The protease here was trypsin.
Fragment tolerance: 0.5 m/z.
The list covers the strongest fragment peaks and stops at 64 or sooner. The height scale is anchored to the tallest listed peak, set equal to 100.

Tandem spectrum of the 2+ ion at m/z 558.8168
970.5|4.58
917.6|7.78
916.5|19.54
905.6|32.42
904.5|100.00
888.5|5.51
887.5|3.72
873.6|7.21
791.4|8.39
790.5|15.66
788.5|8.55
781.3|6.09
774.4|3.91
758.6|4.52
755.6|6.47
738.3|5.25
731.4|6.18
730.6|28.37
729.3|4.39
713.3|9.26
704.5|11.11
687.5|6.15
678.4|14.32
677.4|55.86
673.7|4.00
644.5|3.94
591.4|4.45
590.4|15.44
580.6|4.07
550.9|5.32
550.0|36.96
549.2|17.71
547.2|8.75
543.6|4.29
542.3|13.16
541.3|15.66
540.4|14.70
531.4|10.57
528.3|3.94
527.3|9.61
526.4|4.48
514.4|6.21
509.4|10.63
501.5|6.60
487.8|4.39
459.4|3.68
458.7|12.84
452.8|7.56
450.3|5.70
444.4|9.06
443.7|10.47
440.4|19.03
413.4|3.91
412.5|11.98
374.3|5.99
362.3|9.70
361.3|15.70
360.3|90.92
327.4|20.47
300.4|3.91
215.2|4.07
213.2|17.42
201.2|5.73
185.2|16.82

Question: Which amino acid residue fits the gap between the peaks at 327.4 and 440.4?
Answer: The residue matching the gap of 113.0 is leucine or isoleucine (L/I), residue mass 113.1.

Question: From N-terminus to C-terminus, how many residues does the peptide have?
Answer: Peptide length = 11 residues.

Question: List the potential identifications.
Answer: VINLSDISAGK
Match probability: 99%

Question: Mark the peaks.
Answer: 185.2 = a2 | 213.2 = b2 | 327.4 = b3 | 440.4 = b4 | 509.4 = y10++ or b5-H2O | 527.3 = b5 | 528.3 = b5 isotope | 550.0 = prec-H2O++ | 590.4 = y6 | 591.4 = y6 isotope | 677.4 = y7 | 678.4 = y7 isotope | 755.6 = b7 | 790.5 = y8 | 791.4 = y8 isotope | 887.5 = y9-NH3 | 904.5 = y9 | 905.6 = y9 isotope | 970.5 = b10